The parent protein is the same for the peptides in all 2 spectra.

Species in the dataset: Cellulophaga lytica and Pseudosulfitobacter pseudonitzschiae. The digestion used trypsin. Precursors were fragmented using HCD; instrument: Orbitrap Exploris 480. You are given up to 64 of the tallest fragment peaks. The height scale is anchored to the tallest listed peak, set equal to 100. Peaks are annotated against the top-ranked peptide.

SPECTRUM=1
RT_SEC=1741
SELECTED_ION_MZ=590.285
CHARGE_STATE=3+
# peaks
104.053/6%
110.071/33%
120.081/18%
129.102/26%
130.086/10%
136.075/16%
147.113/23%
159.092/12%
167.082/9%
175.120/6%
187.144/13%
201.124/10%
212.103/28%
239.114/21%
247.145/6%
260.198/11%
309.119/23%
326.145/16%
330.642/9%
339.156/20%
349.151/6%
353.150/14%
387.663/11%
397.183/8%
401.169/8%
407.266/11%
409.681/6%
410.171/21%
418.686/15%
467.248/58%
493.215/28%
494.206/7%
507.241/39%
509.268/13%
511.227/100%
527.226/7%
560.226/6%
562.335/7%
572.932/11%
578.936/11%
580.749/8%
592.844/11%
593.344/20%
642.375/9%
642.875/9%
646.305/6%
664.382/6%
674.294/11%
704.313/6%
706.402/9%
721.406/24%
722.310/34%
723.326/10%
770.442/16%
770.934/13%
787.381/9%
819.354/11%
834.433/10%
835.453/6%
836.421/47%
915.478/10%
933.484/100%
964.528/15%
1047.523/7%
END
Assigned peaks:
| m/z | ion |
|---|---|
| 147.113 | y1 +K |
| 260.198 | y2 +L |
| 407.266 | y3 +F |
| 593.344 | y4 +W |
| 664.382 | y5 +A |
| 721.406 | y6 +G |
| 836.421 | y7 +N[Deamidated] |
| 933.484 | y8 +P |
| 467.248 | y8(2+) |
| 1047.523 | y9 +N |
| 239.114 | b2 +HT |
| 397.183 | b4 +GT |
| 511.227 | b5 +N |
| 418.686 | b8(2+) +PNN |
| 129.102 | y1-H2O |
| 130.086 | y1-NH3 |
| 493.215 | b5-H2O |
| 494.206 | b5-NH3 |
| 704.313 | b7-H2O |
| 353.150 | b7-NH3(2+) |
| 409.681 | b8-H2O(2+) |
| 410.171 | b8-NH3(2+) |
| 212.103 | int. NP |
| 326.145 | int. NPN |
| 527.226 | int. PN[Deamidated]GAW |
| 674.294 | int. PN[Deamidated]GAWF |
| 110.071 | immonium H |
| 120.081 | immonium F |
| 159.092 | immonium W |
Peptide candidates:
* HTGTNPNNPN[Deamidated]GAWFLK 0.98

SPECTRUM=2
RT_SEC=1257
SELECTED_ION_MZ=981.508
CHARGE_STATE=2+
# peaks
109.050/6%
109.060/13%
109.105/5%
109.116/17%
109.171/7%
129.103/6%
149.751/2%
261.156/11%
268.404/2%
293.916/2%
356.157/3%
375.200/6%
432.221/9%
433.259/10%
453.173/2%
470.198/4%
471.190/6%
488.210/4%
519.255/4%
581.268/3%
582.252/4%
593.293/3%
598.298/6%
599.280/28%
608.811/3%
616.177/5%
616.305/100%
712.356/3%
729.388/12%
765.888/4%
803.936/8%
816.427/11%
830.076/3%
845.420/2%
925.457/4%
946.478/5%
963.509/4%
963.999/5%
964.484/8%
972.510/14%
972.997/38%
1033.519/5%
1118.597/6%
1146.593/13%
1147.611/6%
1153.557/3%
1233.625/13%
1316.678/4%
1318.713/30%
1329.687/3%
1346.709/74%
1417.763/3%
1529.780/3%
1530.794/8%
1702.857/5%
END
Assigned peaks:
| m/z | ion |
|---|---|
| 261.156 | y2 +NK |
| 375.200 | y3 +N |
| 432.221 | y4 +G |
| 519.255 | y5 +S |
| 616.305 | y6 +P |
| 729.388 | y7 +L |
| 816.427 | y8 +S |
| 1529.780 | y16 |
| 433.259 | b3 +IYR |
| 845.420 | b8 |
| 946.478 | b9 +T |
| 1033.519 | b10 +S |
| 1146.593 | b11 +L |
| 1233.625 | b12 +S |
| 1346.709 | b13 +L |
| 1530.794 | b15 +PS |
| 129.103 | y1-H2O |
| 598.298 | y6-H2O |
| 599.280 | y6-NH3 |
| 712.356 | y7-NH3 |
| 608.811 | b12-NH3(2+) |
| 1329.687 | b13-NH3 |
| 1118.597 | a11 |
| 1318.713 | a13 |
| 972.510 | prec-H2O(2+) |
| 972.997 | prec-NH3(2+) |
| 356.157 | int. PSGN |
| 470.198 | int. PSGNN |
Peptide candidates:
* IYRPNGGSTSLSLPSGNNK 0.99

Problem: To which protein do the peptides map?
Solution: Carbohydrate binding family 6 (Celly_3114, F0RDX6, Cellulophaga lytica).

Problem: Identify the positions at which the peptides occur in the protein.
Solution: HTGTNPNNPNGAWFLK (199-214), IYRPNGGSTSLSLPSGNNK (581-599).

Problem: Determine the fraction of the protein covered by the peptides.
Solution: Coverage by residue: 35 of 1233 (3%).